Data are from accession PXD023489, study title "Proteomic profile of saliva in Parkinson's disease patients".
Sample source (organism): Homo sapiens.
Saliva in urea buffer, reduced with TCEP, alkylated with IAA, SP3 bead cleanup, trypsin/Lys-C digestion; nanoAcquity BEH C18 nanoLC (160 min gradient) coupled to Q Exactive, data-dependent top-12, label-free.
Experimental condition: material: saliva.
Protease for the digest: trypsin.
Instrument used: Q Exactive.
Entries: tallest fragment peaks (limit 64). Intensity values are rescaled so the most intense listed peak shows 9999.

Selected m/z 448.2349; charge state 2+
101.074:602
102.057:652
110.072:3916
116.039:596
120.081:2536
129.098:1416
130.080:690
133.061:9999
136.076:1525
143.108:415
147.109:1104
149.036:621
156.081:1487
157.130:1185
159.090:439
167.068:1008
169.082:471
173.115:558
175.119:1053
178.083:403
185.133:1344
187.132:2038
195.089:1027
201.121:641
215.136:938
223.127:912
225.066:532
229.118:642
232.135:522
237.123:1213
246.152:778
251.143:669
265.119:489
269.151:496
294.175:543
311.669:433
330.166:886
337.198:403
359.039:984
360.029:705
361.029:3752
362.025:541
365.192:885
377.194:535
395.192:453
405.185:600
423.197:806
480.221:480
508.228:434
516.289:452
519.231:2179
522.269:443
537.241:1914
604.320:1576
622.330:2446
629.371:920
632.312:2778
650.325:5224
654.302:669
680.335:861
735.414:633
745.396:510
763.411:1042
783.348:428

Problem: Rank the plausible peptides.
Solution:
* EGVHGGLIN | confident, 99%

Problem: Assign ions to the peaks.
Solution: 110.072 immonium H; 133.061 y1; 229.118 y2-NH3; 365.192 internal-HGGL; 405.185 b4-H2O; 423.197 b4; 480.221 b5; 519.231 b6-H2O; 537.241 b6; 622.330 a7; 632.312 b7-H2O; 650.325 b7; 735.414 a8; 745.396 b8-H2O; 763.411 b8

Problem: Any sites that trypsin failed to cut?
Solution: No, none.